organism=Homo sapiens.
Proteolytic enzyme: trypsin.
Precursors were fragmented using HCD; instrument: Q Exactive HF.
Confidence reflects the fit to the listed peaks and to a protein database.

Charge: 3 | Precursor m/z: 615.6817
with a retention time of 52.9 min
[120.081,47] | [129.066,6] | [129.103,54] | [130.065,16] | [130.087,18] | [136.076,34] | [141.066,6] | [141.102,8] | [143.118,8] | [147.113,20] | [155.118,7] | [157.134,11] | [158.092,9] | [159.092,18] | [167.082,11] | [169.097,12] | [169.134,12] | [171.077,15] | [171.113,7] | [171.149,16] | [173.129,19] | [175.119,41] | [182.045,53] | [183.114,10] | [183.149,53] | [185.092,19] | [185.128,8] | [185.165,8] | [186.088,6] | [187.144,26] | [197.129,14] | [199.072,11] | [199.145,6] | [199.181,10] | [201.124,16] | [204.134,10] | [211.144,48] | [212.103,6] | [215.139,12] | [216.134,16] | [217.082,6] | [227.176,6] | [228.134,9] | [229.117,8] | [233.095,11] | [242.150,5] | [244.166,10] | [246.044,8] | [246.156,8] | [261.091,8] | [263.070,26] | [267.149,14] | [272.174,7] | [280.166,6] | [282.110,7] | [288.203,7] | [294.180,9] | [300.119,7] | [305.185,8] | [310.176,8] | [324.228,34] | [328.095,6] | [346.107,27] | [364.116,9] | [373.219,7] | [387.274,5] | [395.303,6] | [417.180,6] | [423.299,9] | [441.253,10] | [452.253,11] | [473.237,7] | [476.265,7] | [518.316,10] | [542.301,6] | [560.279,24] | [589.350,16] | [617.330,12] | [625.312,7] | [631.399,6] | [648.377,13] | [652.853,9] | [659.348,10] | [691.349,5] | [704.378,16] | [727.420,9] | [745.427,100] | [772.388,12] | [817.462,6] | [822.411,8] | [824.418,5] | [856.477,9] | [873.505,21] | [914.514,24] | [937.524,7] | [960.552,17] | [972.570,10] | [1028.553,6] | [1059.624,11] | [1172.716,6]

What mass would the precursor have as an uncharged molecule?
1844.023 Da, obtained as 3 × (m/z − 1.00728).

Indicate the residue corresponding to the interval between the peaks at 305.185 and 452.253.
The match is phenylalanine (F): gap 147.068, residue mass 147.068.

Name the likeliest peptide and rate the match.
1. DM(ox)TVPILVSKPPVFTGK: 99%

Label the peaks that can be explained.
immonium F = 120.081, y1-H2O = 129.103, y1-NH3 = 130.087, y1 = 147.113, b2-CH4SO = 199.072, y2 = 204.134, b2 = 263.070, internal PPV = 294.180, b3-CH4SO = 300.119, y3 = 305.185, internal PIL = 324.228, b3-H2O = 346.107, b3 = 364.116, y7²⁺ = 373.219, internal VPIL = 423.299, internal PPVF = 441.253, y4 = 452.253, b10-NH3²⁺ = 542.301, y6 = 648.377, y7-H2O = 727.420, y7 = 745.427, y8 = 873.505, y9 = 960.552, y10 = 1059.624, y11 = 1172.716